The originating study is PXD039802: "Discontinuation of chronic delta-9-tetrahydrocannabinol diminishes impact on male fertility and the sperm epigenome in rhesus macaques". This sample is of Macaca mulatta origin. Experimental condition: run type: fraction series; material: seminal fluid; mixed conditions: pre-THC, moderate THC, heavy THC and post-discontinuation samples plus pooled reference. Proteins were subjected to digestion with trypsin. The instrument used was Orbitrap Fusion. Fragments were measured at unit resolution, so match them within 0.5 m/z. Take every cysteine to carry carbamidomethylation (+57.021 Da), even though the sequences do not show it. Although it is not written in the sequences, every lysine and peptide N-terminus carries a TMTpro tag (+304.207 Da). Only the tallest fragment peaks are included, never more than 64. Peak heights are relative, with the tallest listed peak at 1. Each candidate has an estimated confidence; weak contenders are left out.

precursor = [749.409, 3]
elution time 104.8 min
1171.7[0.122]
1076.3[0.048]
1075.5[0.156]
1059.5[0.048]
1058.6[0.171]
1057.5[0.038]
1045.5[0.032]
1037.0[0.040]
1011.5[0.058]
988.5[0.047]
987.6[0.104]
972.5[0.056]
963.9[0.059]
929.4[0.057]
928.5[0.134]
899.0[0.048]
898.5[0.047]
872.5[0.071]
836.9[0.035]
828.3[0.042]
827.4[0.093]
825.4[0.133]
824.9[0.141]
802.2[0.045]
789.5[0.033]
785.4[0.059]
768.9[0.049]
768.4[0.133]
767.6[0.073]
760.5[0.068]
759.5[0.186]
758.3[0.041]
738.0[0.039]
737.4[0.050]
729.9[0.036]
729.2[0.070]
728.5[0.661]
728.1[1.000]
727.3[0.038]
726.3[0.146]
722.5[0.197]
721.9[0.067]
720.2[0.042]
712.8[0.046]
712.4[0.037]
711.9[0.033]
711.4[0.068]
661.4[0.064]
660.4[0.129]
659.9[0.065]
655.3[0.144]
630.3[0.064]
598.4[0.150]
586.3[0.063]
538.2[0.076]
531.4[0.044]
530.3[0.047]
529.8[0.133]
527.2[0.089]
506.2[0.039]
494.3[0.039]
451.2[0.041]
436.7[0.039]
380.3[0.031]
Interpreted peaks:
ion	m/z
y4+	527.2
y5+ +Q	655.3
y6+ +A	726.3
y7+ +T	827.4
y8+ +T	928.5
y9+ +M[Oxidation]	1075.5
y9++	538.2
y11++ +AI	630.3
b3+ +IIE	660.4
b4+ +V	759.5
b5+ +I	872.5
b6+ +D	987.6
b7+ +A	1058.6
b8+ +I	1171.7
b9++ +M[Oxidation]	659.9
b15++	972.5
y9-H2O+	1057.5
b3+ 13C	661.4
y6+ 13C	727.3
b4+ 13C	760.5
y7+ 13C	828.3
y8+ 13C	929.4
b6+ 13C	988.5
b7+ 13C	1059.5
Sequences that fit:
1. IIEVIDAIM[Oxidation]TTAQSHQR (prob. 99%)
Modified residues: oxidation on M9
Elemental formula: C90[13C]7H165N25[15N]2O31S
Backbone bonds with an ion: 12 of 16
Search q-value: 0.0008
Precursor neutral mass: 2245.205 Da
Order not fixed by the main ion series: I1-E3, S14-H15, Q16-R17